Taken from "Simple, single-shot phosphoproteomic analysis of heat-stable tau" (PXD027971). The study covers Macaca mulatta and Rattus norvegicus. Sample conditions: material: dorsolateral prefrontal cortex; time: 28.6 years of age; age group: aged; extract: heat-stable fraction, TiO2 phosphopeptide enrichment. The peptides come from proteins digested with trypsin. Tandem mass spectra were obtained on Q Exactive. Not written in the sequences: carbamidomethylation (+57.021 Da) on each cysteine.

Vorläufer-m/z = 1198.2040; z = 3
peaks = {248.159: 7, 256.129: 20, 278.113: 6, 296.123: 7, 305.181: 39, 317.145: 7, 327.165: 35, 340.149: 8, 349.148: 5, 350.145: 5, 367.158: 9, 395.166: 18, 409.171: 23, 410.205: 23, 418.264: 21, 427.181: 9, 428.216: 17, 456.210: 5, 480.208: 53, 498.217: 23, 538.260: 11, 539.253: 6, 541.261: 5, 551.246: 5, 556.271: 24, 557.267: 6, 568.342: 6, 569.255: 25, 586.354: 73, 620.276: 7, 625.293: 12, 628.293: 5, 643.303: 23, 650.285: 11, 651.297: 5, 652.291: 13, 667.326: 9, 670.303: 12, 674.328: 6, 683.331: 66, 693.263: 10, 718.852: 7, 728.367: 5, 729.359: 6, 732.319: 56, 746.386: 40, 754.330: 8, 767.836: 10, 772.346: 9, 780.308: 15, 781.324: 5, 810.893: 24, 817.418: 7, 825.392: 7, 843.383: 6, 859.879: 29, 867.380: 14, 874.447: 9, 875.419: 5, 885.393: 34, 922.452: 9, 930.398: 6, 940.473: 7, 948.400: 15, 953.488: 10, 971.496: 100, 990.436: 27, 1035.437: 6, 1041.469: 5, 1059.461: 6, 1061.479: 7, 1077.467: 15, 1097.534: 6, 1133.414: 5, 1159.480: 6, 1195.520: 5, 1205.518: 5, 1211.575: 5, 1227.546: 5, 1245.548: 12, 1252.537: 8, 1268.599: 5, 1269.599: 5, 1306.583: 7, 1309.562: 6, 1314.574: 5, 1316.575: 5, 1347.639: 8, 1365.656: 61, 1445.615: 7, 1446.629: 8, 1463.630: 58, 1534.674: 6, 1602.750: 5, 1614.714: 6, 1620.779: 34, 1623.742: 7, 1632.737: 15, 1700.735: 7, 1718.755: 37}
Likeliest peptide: [Acetyl]-AEPSAATQSPSISSSSSGAEPSAPGGGGS[Phospho]PGACPALGTK
Match confidence: 90%
Alternatives: none
Modified residues: acetylation on the N-terminus and phosphorylation on S29
Elemental formula: C143H231N42O62PS
Intensity explained: 73%
Order not shown by the fragments: A1-P3, Q8-S9, P10-S13, S14-E20, P21-S22, P24-G25, G28-S29, P34-A35, T38-K39
Peak assignments: 248.159 y2, 256.129 int PSA, 305.181 y3, 317.145 int TQS, 327.165 int PSAA, 340.149 b3, 409.171 b4-H2O, 410.205 int PSAPG, 418.264 y4, 427.181 b4, 428.216 int PSAAT, 480.208 b5-H2O, 498.217 b5, 541.261 a6, 551.246 b6-H2O, 556.271 int PSAATQ, 568.342 y6-H2O, 569.255 b6, 586.354 y6, 652.291 b7-H2O, 670.303 b7, 683.331 y16-H3PO4^2+, 718.852 y17-H3PO4^2+, 728.367 y7-H2O, 729.359 y7-NH3, 732.319 y16^2+, 746.386 y7, 767.836 y17^2+, 810.893 y19-H3PO4^2+, 817.418 y8, 859.879 y19^2+, 867.380 b9-H2O, 874.447 y9, 875.419 y20-H3PO4^2+, 885.393 b9, 953.488 y10-H2O, 971.496 y10, 1097.534 y12-H3PO4, 1195.520 y12, 1211.575 y14-H3PO4, 1252.537 y13, 1268.599 y15-H3PO4, 1269.599 b13, 1309.562 y14, 1365.656 y16-H3PO4, 1445.615 y16-H2O, 1446.629 y16-H2O iso1, 1463.630 y16, 1534.674 y17, 1620.779 y19-H3PO4, 1700.735 y19-H2O, 1718.755 y19